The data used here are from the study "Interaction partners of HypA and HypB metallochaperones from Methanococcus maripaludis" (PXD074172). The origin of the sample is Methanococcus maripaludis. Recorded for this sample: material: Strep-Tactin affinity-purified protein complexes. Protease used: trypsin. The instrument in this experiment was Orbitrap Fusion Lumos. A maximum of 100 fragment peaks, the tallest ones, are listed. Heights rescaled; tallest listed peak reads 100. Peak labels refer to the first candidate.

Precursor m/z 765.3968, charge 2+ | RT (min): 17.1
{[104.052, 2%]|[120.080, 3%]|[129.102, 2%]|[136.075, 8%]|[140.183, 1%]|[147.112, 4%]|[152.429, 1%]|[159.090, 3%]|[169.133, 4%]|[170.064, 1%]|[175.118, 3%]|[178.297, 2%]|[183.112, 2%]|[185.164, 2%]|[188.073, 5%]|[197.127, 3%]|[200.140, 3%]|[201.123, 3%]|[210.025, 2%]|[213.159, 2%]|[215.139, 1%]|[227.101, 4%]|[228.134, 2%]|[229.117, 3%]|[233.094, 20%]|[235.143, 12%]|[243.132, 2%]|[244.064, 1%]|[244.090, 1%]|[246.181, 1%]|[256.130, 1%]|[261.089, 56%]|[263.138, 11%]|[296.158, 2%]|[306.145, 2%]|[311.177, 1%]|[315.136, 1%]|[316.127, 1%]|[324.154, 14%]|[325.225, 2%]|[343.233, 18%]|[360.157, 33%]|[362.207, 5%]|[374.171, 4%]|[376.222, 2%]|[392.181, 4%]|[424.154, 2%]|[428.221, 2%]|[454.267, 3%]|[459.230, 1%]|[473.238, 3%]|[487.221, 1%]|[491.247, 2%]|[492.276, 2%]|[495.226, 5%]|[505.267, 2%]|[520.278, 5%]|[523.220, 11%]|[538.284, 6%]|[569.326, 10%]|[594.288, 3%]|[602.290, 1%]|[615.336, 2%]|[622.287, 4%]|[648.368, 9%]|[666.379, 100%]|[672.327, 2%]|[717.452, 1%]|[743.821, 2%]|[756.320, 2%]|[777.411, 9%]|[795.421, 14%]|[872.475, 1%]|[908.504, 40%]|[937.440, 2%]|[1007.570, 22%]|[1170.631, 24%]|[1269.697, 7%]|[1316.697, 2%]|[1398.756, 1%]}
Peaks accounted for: y1 at 147.112, y2 at 246.181, y3 at 343.233, y5 at 569.326, y6 at 666.379, y7 at 795.421, y8 at 908.504, y9 at 1007.570, y10 at 1170.631, y11 at 1269.697, y12 at 1398.756, b2 at 261.089, b3 at 360.157, b4 at 523.220, b5 at 622.287, y1-18 at 129.102, y4-18 at 454.267, y6-18 at 648.368, y7-18 at 777.411, a2 at 233.094, a4 at 495.226, internal-PV-28 at 169.133, internal-VL-28 at 185.164, internal-PV at 197.127, internal-EV-28 at 201.123, internal-VL at 213.159, internal-LE-28 at 215.139, internal-EP at 227.101, internal-EV at 229.117, internal-VY-28 at 235.143, internal-LE at 243.132, internal-VY at 263.138, internal-EPP-18 at 306.145, internal-EPP at 324.154, internal-VYV at 362.207, internal-EVY-18 at 374.171, internal-YVL at 376.222, internal-EVY at 392.181, internal-EVYV at 491.247, internal-YVLE at 505.267, internal-PPEPV at 520.278, imm(M) at 104.052, imm(Y) at 136.075
Interpretation: MEVYVLEPPEPVK
Reliability: very strong
Mods: none
Monoisotopic mass: 1528.7847 Da
Precursor error: -3.7 ppm
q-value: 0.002
Protein: Peptide chain release factor subunit 1 (prf1, P61731)
Residues the ladder does not order: P9-E10